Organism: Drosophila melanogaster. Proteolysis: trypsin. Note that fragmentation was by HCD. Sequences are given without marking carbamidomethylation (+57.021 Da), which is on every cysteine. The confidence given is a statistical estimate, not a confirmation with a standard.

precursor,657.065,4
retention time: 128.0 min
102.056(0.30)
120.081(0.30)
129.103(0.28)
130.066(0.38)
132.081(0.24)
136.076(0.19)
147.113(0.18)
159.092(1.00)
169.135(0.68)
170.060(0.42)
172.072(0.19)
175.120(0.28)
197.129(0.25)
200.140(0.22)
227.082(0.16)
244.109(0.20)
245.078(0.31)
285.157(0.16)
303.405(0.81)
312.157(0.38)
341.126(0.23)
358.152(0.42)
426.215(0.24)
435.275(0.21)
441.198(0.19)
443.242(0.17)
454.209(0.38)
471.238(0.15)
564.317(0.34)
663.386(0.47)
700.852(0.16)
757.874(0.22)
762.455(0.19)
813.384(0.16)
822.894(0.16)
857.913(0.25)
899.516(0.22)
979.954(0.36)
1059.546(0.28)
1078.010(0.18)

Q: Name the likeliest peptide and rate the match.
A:
- WGNLPVDEAENFGHCHVVEFLR | 99%

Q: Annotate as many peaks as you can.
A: 102.056 (imm(E)); 120.081 (imm(F)); 159.092 (imm(W)); 169.135 (int(PV-CO)); 172.072 (int(GN)); 175.120 (y1); 197.129 (int(PV)); 244.109 (b2); 245.078 (int(DE)); 285.157 (int(GNL)); 312.157 (int(PVD)); 341.126 (b3-NH3); 358.152 (b3); 435.275 (y3); 441.198 (int(PVDE)); 443.242 (a4); 454.209 (b4-NH3); 471.238 (b4); 564.317 (y4); 663.386 (y5); 700.852 (y11++); 757.874 (y12++); 762.455 (y6); 813.384 (y13-H2O++); 857.913 (y14++); 899.516 (y7); 979.954 (y16++); 1059.546 (y8); 1078.010 (y18++)